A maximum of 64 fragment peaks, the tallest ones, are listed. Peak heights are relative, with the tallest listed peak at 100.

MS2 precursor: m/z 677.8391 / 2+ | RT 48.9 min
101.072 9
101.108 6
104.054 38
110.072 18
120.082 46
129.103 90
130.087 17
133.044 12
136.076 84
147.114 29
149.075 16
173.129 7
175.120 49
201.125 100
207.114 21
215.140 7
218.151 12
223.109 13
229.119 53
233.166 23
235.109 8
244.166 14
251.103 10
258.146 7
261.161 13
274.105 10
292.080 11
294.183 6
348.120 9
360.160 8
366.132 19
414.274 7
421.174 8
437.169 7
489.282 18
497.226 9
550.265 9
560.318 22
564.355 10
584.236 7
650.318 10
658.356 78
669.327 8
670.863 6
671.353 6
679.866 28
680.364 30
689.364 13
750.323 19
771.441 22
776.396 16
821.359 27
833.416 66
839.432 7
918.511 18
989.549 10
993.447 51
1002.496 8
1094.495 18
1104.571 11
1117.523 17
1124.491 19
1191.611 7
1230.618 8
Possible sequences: {"YSDAFIPEKER": "confident"}
Mods: none; Theoretical neutral mass: 1353.6565 Da; Precursor error: +5.3 ppm; Explained intensity: 31%; Cleavages seen: 7 of 10; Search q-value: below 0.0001; Residues the ladder does not order: P7-E10
Assignments:
101.072 9 ?
101.108 6 Imm-K
104.054 38 ?
110.072 18 ?
120.082 46 Imm-F
129.103 90 ?
130.087 17 ?
133.044 12 ?
136.076 84 Imm-Y
147.114 29 ?
149.075 16 ?
173.129 7 ?
175.120 49 y1
201.125 100 ?
207.114 21 ?
215.140 7 ?
218.151 12 ?
223.109 13 a2
229.119 53 ?
233.166 23 ?
235.109 8 ?
244.166 14 ?
251.103 10 b2
258.146 7 ?
261.161 13 ?
274.105 10 int(SDA)
292.080 11 ?
294.183 6 ?
348.120 9 b3-H2O
360.160 8 ?
366.132 19 b3
414.274 7 ?
421.174 8 int(SDAF)
437.169 7 b4
489.282 18 ?
497.226 9 ?
550.265 9 ?
560.318 22 ?
564.355 10 ?
584.236 7 b5
650.318 10 ?
658.356 78 y5
669.327 8 precursor-NH3++
670.863 6 ?
671.353 6 ?
679.866 28 ?
680.364 30 ?
689.364 13 ?
750.323 19 ?
771.441 22 y6
776.396 16 ?
821.359 27 ?
833.416 66 ?
839.432 7 ?
918.511 18 y7
989.549 10 y8
993.447 51 ?
1002.496 8 ?
1094.495 18 ?
1104.571 11 y9
1117.523 17 ?
1124.491 19 ?
1191.611 7 y10
1230.618 8 ?
Further peaks fit a co-eluting peptide: DIMC[Carbamidomethyl]GSEASQVR/2 at m/z 676.80, with b2 229.119, b3 360.160, y4 489.282, y5 560.318, y6 689.364, y7 776.396, y8 833.416, y9 993.447, y10 1124.491

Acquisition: Material from Candida albicans was analysed. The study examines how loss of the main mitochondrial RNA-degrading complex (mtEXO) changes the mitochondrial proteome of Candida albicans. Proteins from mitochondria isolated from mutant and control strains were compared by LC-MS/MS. Sample conditions: material: isolated mitochondria; extract: FASP trypsin digest. The digestion used trypsin. Peptides were fragmented with HCD and the spectra were recorded on LTQ Orbitrap Elite.